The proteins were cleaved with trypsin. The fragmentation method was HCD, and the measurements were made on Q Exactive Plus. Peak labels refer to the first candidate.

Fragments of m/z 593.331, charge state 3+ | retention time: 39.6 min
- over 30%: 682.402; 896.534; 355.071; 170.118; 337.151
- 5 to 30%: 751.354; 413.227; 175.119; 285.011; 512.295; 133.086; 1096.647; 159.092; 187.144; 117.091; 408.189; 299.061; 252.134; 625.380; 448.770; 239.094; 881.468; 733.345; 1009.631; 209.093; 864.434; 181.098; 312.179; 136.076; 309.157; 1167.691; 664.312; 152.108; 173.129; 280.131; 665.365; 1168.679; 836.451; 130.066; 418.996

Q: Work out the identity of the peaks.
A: y1 at 175.119, y2 at 312.179, y3 at 413.227, y4 at 512.295, y5 at 625.380, y6 at 682.402, y7 at 896.534, y7 2+ at 448.770, y9 at 1096.647, y10 at 1167.691, b2-NH3 at 209.093, b3-NH3 at 280.131, b4-NH3 at 337.151, b5-NH3 at 408.189, b8-H2O at 751.354, b9-H2O at 864.434, imm. W at 159.092

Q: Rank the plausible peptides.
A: QPAGAWASIK[+86.0368]GLVTHR
How sure: good

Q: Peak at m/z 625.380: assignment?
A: The peak at m/z 625.380 comes from y5, that is, the last 5 residues (LVTHR), charge 1+.

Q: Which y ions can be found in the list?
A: y1, y2, y3, y4, y5, y6, y7, y9 and y10.

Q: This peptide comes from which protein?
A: A-kinase anchor protein 5 (Akap5, D3YVF0), residues 72 to 87.

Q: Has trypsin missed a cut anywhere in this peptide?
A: No missed cleavages.